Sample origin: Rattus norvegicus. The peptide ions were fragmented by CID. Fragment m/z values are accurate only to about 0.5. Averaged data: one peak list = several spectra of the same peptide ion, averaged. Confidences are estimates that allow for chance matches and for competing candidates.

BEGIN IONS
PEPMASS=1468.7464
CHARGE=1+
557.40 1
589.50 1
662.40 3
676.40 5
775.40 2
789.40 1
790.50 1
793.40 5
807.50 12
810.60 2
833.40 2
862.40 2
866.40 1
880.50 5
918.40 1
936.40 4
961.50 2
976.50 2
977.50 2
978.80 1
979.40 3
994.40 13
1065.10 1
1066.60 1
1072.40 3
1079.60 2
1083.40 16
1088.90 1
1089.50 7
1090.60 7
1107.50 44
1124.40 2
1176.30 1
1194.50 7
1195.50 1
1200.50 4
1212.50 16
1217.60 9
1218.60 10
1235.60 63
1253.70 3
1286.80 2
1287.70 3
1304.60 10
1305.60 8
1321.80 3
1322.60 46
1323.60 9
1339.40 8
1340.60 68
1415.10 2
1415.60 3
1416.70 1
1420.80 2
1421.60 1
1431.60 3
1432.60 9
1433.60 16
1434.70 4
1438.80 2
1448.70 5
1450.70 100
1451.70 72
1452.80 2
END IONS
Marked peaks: y7 = 807.50; y8 +E = 936.40; y9 +F = 1083.40; y10 +E = 1212.50; y11 +K = 1340.60; b6 = 793.40; b8 +SN = 994.40; b9 +L = 1107.50; b10 +Q = 1235.60; b11 +S = 1322.60; b8-H2O = 976.50; b9-H2O = 1089.50; b10-H2O = 1217.60; b11-H2O = 1304.60; parent-H2O = 1450.70; b11-H2O M+1 = 1305.60; b11 M+1 = 1323.60
Proposed sequence: KKEFEMSNLQSK (99%)
Mods: none
Molecular formula: C63H105N17O21S
Source protein: Myosin-4 (Myh4, Q29RW1)